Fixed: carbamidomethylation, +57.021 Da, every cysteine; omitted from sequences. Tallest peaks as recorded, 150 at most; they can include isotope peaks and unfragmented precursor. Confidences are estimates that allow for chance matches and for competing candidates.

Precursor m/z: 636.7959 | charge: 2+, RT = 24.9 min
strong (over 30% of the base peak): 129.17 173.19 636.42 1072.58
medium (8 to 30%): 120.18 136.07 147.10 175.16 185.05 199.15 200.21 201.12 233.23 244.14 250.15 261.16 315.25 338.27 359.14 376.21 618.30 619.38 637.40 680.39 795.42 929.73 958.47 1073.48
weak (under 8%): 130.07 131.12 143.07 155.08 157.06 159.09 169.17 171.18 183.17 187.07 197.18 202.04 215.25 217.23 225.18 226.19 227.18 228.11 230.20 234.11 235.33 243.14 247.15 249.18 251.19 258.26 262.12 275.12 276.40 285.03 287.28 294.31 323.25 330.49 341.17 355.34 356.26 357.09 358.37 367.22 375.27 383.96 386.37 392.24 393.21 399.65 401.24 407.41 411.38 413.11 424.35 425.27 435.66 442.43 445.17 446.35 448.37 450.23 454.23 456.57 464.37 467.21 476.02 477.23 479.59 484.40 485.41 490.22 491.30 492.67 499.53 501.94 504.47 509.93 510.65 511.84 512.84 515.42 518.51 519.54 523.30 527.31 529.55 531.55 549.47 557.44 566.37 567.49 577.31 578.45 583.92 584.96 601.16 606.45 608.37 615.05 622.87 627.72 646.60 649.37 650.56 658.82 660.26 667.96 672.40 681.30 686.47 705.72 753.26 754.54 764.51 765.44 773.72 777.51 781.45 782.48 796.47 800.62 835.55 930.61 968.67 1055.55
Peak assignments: 175.16: y1; 338.27: y2; 467.21: y3; 566.37: y4; 680.39: y5; 795.42: y6; 958.47: y7; 1072.58: y8; 201.12: b2; 315.25: b3; 183.17: b2-18; 173.19: a2; 287.28: a3; 136.07: imm. Y; 681.30: y5 M+1; 796.47: y6 M+1; 1073.48: y8 M+1
Candidate sequences:
  SINYDNVEYR (99%)
Calculated monoisotopic mass: 1271.5782 Da
Precursor neutral mass: 1271.577 Da

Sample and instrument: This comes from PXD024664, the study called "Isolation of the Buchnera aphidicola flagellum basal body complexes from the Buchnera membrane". The sample was taken from Buchnera aphidicola str. APS (Acyrthosiphon pisum). Experimental condition: strain: APS (symbiont of Acyrthosiphon pisum); material: Buchnera cells isolated from pea aphids; host: Acyrthosiphon pisum line LSR1, 4th instar. The peptides come from proteins digested with trypsin. Instrument for these spectra: Orbitrap Fusion. The fragment scans are low resolution (about ±0.5 m/z).